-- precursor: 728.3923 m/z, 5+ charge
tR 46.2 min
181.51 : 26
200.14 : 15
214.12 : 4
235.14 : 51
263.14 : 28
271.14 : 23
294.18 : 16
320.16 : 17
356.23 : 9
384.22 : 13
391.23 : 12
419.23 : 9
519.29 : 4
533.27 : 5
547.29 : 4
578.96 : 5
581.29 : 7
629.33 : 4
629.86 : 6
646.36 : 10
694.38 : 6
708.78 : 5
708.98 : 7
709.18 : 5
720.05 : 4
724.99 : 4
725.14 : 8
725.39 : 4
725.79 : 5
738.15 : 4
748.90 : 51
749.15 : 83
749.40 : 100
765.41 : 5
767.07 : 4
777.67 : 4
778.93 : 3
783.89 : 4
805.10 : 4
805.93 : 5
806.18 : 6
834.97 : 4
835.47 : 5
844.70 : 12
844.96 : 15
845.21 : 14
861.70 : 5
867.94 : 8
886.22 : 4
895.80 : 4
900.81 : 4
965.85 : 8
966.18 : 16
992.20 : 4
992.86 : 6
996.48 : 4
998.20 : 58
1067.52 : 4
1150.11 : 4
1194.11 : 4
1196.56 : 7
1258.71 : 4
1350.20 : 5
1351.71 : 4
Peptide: VYGVNIPPLSVLHGKVETPAELKEAC(cam)AAIATDFK [90%]
Theoretical neutral mass: 3636.9226 Da | Backbone bonds with an ion: 16 of 33 | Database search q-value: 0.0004 | From protein: Ysc84 actin-binding domain-containing protein (CHLRE_12g541400v5, A0A2K3D6V9)
Assignments: 294.18 = y2; 581.29 = y5; 694.38 = y6; 765.41 = y7; 996.48 = y9; 1067.52 = y10; 1196.56 = y11; 783.89 = y14(2+); 867.94 = y16(2+); 578.96 = y16(3+); 895.80 = y25(3+); 965.85 = y27(3+); 998.20 = y28(3+); 263.14 = b2; 320.16 = b3; 419.23 = b4; 533.27 = b5; 646.36 = b6; 629.33 = b6-17; 725.39 = b7-18; 235.14 = a2; 391.23 = a4; 724.99 = parent-17(5+); 271.14 = int(GVN); 384.22 = int(GVNI); 966.18 = y27(3+) M+1

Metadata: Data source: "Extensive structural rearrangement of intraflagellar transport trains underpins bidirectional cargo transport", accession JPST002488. The sample was taken from Chlamydomonas reinhardtii. Conditions of this sample: strain: CC-4422 (dhc1b-3, mt+); genotype: dhc1b-3 temperature-sensitive dynein-2 heavy chain mutant; material: cilia; treatment: 34 °C for 10 hours, in situ DSSO cross-linking; medium: Tris-acetate-phosphate (TAP); extract: DSSO cross-linked peptides, size exclusion chromatography fraction; fraction: SEC A4. The protease used was trypsin. The peptides were measured on Orbitrap Eclipse.